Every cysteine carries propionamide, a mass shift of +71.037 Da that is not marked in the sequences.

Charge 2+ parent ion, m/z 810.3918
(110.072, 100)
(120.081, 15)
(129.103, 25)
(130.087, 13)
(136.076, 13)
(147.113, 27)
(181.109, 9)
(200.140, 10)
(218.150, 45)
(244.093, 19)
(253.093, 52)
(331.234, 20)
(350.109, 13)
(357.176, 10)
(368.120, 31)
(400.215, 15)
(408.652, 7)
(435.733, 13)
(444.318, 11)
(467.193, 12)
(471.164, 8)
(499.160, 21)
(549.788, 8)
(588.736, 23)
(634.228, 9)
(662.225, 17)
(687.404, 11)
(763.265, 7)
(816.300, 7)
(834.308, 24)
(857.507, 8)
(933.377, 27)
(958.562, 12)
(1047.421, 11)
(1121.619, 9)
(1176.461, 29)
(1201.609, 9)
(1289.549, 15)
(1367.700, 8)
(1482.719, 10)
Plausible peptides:
- HDDMYTAVNELIAK - 99%
PTMs: none
Elemental formula: C70H110N18O24S
Mass error: +1.8 ppm
Share of listed intensity explained: 91%
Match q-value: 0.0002
Measured neutral mass: 1618.769 Da
Residues whose order the peaks leave open: none
Assigned peaks:
- 147.11: y(1)
- 218.15: y(2)
- 331.23: y(3)
- 444.32: y(4)
- 687.40: y(6)
- 857.51: y(8)
- 958.56: y(9)
- 1121.62: y(10)
- 1367.70: y(12)
- 1482.72: y(13)
- 253.09: b(2)
- 368.12: b(3)
- 499.16: b(4)
- 662.23: b(5)
- 763.27: b(6)
- 834.31: b(7)
- 933.38: b(8)
- 467.19: b(8)²⁺
- 1047.42: b(9)
- 1176.46: b(10)
- 588.74: b(10)²⁺
- 1289.55: b(11)
- 129.10: y(1)-H2O
- 130.09: y(1)-NH3
- 200.14: y(2)-H2O
- 350.11: b(3)-H2O
- 816.30: b(7)-H2O
- 408.65: b(7)-H2O²⁺
- 471.16: a(4)
- 634.23: a(5)
- 244.09: int. NE
- 357.18: int. NEL
- 110.07: imm. H
- 136.08: imm. Y

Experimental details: Proteins were proteolysed with trypsin. The measurements were made on Q Exactive.